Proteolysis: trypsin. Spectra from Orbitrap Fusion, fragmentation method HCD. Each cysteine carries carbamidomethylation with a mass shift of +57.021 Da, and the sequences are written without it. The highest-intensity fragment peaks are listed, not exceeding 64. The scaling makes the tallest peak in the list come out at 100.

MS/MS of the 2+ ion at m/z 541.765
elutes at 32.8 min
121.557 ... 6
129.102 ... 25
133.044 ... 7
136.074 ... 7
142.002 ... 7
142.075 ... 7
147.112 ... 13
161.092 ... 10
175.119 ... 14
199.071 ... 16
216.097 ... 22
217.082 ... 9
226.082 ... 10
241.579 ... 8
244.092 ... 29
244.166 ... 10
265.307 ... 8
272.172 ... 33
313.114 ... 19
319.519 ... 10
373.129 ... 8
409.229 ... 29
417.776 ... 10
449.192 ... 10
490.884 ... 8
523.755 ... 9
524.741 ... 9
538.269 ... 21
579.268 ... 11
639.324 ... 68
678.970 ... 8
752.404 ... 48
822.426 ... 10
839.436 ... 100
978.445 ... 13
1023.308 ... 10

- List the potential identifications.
  - NESLTEHPR (0.99)

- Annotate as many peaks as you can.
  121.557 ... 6 [?]
129.102 ... 25 [?]
133.044 ... 7 [?]
136.074 ... 7 [?]
142.002 ... 7 [?]
142.075 ... 7 [?]
147.112 ... 13 [?]
161.092 ... 10 [?]
175.119 ... 14 [y1]
199.071 ... 16 [internal ES-H2O]
216.097 ... 22 [a2]
217.082 ... 9 [internal ES]
226.082 ... 10 [b2-H2O]
241.579 ... 8 [?]
244.092 ... 29 [b2]
244.166 ... 10 [?]
265.307 ... 8 [?]
272.172 ... 33 [y2]
313.114 ... 19 [b3-H2O]
319.519 ... 10 [?]
373.129 ... 8 [?]
409.229 ... 29 [y3]
417.776 ... 10 [?]
449.192 ... 10 [?]
490.884 ... 8 [?]
523.755 ... 9 [?]
524.741 ... 9 [?]
538.269 ... 21 [y4]
579.268 ... 11 [?]
639.324 ... 68 [y5]
678.970 ... 8 [?]
752.404 ... 48 [y6]
822.426 ... 10 [?]
839.436 ... 100 [y7]
978.445 ... 13 [?]
1023.308 ... 10 [?]